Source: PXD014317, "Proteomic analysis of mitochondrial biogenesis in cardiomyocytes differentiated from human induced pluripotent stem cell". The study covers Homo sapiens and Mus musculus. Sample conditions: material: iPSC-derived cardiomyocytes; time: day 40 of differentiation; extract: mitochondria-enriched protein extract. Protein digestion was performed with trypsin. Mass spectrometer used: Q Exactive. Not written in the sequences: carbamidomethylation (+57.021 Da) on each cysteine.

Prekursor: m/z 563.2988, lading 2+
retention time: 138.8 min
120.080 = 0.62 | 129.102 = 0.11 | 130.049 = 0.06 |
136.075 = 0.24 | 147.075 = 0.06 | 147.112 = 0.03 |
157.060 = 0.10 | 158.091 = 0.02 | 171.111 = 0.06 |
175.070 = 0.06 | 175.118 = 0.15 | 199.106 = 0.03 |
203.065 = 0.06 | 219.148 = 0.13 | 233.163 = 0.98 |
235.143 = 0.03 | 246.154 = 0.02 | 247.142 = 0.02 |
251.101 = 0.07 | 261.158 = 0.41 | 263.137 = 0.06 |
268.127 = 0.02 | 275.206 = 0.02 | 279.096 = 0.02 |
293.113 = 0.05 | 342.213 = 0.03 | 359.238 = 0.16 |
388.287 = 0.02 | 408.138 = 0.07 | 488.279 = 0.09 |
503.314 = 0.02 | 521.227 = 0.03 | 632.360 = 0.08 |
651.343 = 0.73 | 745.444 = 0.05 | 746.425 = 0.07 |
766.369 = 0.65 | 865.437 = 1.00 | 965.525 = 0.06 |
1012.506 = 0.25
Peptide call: FIAVGYVDNK
Conf.: 60%
Alternative assignments: FIVAGYVDNK (25%); anything else (15%)
Two adjacent residues could be the other way round.
Precursor neutral mass: 1124.583 Da
Assignments under the best match:
ion	m/z
y1	147.11
b2	261.16
b5	488.28
b6	651.34
b8	865.44
y1-H2O	129.10
a2	233.16
AV internal	171.11
YV-CO internal	235.14
YV internal	263.14
immonium F	120.08
immonium Y	136.08